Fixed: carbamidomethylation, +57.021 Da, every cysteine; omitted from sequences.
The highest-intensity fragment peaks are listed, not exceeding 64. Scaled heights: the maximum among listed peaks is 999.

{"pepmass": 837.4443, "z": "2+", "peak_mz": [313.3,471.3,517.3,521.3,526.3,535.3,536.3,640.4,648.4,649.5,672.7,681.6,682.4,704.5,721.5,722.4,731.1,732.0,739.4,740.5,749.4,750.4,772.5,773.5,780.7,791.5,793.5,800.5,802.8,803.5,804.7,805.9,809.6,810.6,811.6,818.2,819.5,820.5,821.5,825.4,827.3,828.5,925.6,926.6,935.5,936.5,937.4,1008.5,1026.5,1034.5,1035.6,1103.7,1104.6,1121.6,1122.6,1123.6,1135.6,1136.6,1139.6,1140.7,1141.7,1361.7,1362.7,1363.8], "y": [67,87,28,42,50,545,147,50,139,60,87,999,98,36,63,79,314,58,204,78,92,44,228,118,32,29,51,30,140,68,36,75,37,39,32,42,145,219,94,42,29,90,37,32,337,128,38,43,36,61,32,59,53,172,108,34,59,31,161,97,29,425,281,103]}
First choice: VNVPETVVSTLPSGM[Oxidation]K
Estimated probability: 99%
Modified residues: oxidation on M15 | Formula: C72H124N18O25S | Precursor error: +2.1 ppm | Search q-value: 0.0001
Fragment matches: 313.3 [b(3)] | 517.3 [y(5)-H2O] | 521.3 [b(5)-H2O] | 535.3 [y(5)] | 536.3 [y(5) isotope] | 640.4 [b(6)] | 648.4 [y(6)] | 649.5 [y(6) isotope] | 681.6 [y(13)++] | 722.4 [b(7)-NH3] | 731.1 [y(14)++] | 739.4 [b(7)] | 740.5 [b(7) isotope] | 749.4 [y(7)] | 750.4 [y(7) isotope] | 810.6 [a(8)] | 820.5 [b(8)-H2O] | 828.5 [p-H2O++] | 925.6 [b(9)] | 935.5 [y(9)] | 936.5 [y(9) isotope] | 1008.5 [b(10)-H2O] | 1026.5 [b(10)] | 1034.5 [y(10)] | 1035.6 [y(10) isotope] | 1121.6 [b(11)-H2O] | 1135.6 [y(11)] | 1136.6 [y(11) isotope] | 1139.6 [b(11)] | 1140.7 [b(11) isotope] | 1361.7 [y(13)]

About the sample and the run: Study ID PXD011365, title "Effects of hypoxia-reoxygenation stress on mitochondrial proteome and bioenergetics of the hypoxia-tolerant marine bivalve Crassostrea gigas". Organism: Magallana gigas. Sample details: material: gill mitochondria; extract: phosphoprotein-enriched mitochondrial proteins. Enzyme: trypsin. MS2 resolution: low (0.5 m/z tolerance).